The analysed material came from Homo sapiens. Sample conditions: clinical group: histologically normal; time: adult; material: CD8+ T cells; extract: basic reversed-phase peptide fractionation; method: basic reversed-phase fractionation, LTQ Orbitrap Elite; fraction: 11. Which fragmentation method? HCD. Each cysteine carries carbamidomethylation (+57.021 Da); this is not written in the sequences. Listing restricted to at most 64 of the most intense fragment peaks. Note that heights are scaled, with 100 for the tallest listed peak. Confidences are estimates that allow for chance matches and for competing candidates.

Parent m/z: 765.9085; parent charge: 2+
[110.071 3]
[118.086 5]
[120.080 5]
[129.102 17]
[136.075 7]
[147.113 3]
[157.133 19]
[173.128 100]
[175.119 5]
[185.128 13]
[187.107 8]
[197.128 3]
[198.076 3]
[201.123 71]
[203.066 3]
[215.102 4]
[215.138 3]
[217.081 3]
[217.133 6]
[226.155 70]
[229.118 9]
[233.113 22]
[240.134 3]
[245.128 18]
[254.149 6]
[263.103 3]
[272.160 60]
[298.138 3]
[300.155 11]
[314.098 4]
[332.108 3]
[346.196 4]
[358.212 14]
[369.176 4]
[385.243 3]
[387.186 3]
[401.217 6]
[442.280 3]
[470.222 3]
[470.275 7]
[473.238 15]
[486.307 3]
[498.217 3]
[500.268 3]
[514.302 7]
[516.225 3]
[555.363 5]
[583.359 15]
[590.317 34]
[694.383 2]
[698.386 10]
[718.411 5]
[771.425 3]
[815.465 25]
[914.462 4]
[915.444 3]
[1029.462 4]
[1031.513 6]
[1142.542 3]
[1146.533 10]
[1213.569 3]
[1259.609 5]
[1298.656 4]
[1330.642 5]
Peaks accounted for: 118.086 y1 +V; 233.113 y2 +D; 346.196 y3 +I; 590.317 y5 +PF; 718.411 y6 +K; 815.465 y7 +P; 201.123 b2 +SI; 272.160 b3 +A; 385.243 b4 +L; 500.268 b5 +D; 215.102 y2-H2O; 254.149 b3-H2O; 173.128 a2; 157.133 internal IA-CO; 185.128 internal IA; 203.066 internal DS; 217.081 internal SE; 217.133 internal PF-CO; 226.155 internal PK; 229.118 internal LD; 245.128 internal PF; 300.155 internal ALD; 314.098 internal DSE-H2O; 332.108 internal DSE; 358.212 internal PFI; 387.186 internal ALDS; 470.275 internal PKPF; 473.238 internal PFID; 486.307 internal KPFI; 583.359 internal PKPFI; 698.386 internal PKPFID; 120.080 immonium F
Candidate sequences:
#1 SIALDSEPKPFIDV (0.99)
PTMs: none
Elemental formula: C70H111N15O23
Explained intensity: 80%
Bonds covered: 10 of 13
From protein: Intermembrane lipid transfer protein VPS13C (VPS13C, Q709C8)
Position in protein: 3230-3243
Observed mass: 1529.802 Da
Residues the ladder does not order: S1-I2, S6-E7, P10-F11